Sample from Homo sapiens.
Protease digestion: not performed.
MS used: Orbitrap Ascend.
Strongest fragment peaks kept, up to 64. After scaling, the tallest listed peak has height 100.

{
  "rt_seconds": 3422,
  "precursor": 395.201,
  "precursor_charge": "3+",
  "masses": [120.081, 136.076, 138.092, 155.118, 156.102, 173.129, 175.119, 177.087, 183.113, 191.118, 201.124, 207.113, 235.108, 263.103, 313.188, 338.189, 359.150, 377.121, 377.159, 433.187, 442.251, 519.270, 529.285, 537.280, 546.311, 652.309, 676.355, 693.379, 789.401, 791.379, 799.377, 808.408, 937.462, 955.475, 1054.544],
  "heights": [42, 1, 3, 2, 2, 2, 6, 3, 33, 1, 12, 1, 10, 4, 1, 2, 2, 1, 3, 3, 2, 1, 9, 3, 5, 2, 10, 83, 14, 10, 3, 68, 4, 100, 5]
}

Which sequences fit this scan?
EVFDFSQRR
How sure: 0.99
Next best: none close

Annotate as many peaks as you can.
| m/z | ion |
|---|---|
| 175.12 | y1+ |
| 546.31 | y4+ |
| 693.38 | y5+ |
| 808.41 | y6+ |
| 955.48 | y7+ |
| 1054.54 | y8+ |
| 442.25 | y3-NH3+ |
| 529.29 | y4-NH3+ |
| 676.36 | y5-NH3+ |
| 338.19 | y5-H2O++ |
| 791.38 | y6-NH3+ |
| 937.46 | y7-H2O+ |
| 201.12 | a2+ |
| 207.11 | int(FS-CO) |
| 235.11 | int(FS) |
| 263.10 | int(FD) |
| 519.27 | int(FSQR) |
| 120.08 | immonium F |

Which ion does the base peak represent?
The ion observed at m/z 955.475 is y7+. It represents the last 7 residues (FDFSQRR), charge 1+.

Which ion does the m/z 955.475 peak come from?
At m/z 955.475: y7+, corresponding to the last 7 residues (FDFSQRR), charge 1+.

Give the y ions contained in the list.
y1, y4, y5, y6, y7 and y8.

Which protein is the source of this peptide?
Nuclear factor erythroid 2-related factor 2 (NFE2L2, Q16236), residues 35 to 43.